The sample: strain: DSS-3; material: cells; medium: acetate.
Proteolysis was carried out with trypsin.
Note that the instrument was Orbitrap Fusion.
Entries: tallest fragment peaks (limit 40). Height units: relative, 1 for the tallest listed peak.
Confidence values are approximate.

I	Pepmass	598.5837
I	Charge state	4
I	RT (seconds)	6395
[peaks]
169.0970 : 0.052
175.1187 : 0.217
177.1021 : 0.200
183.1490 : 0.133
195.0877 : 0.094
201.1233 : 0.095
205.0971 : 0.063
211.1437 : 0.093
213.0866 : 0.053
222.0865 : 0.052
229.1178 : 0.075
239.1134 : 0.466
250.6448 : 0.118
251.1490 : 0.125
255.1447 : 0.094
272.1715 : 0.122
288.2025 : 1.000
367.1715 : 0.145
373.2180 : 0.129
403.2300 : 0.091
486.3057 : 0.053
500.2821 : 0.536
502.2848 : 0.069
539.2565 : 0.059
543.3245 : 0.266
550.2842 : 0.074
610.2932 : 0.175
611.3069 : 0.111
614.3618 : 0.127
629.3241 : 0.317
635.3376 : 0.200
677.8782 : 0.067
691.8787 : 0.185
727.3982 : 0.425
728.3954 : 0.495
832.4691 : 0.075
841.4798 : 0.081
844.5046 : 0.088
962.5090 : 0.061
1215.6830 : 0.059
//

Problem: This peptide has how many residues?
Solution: The peptide is 23 residues long.

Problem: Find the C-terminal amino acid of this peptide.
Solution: R (arginine).

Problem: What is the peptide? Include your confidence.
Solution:
#1 THQTAAPLAAHLGLAPLVEPDLR (0.99)

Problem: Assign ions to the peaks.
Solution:
- y2, 288.2025
- y4, 500.2821
- y6, 728.3954
- b2, 239.1134
- b15²⁺, 727.3982
- y5, 629.3241
- y1, 175.1187
- b13²⁺, 635.3376
- b14²⁺, 691.8787
- b6, 610.2932
- b3, 367.1715
- internal PL-CO, 183.1490
- internal HL, 251.1490
- y4²⁺, 250.6448
- internal VE-CO, 201.1233
- internal PL, 211.1437
- y3, 403.2300
- y7, 841.4798
- internal VE, 229.1178
- b17²⁺, 832.4691
- b11²⁺, 550.2842
- b10, 962.5090
- b5, 539.2565
- internal PD, 213.0866
- internal AP, 169.0970

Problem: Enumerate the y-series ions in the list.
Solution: y1, y2, y3, y4, y5, y6 and y7.

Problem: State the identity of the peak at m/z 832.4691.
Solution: m/z 832.4691 is b17²⁺: the first 17 residues (THQTAAPLAAHLGLAPL), charge 2+.